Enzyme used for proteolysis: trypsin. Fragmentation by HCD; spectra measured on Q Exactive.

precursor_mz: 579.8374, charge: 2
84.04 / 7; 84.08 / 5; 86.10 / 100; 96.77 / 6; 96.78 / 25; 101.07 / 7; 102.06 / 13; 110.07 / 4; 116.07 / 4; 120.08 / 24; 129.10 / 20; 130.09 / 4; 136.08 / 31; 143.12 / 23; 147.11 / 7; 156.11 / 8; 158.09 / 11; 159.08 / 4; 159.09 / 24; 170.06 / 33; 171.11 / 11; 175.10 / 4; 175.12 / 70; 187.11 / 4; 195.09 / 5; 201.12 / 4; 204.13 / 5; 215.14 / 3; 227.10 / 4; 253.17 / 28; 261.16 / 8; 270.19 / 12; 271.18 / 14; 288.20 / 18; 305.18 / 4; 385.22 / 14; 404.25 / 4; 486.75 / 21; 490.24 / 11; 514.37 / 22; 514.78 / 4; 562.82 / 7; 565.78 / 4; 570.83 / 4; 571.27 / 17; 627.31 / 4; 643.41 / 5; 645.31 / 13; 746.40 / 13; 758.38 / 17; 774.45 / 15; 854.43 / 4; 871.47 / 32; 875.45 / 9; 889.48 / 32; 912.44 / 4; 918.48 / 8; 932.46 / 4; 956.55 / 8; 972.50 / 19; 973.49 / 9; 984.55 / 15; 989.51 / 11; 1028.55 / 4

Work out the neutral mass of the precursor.
The calculation (m/z − 1.00728) × 2 returns 1157.660 Da.

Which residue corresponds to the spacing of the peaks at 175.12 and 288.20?
It works out to 113.08, which fits leucine or isoleucine (L/I) (residue mass 113.08).

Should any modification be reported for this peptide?
Modifications to report: none.

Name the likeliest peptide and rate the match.
LRDMEIILR (almost certain, 99%)

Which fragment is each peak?
immonium E-H2O (84.04), immonium L/I (86.10), immonium E (102.06), y1-NH3 (158.09), y1 (175.12), b2-NH3 (253.17), b2 (270.19), y2-NH3 (271.18), y2 (288.20), b3 (385.22), y4 (514.37), y8-NH3^2 (514.78), precursor-H2O^2 (570.83), y5 (643.41), b5 (645.31), b6 (758.38), y6 (774.45), b7 (871.47), y7 (889.48), a8 (956.55), b8 (984.55), y8-NH3 (1028.55)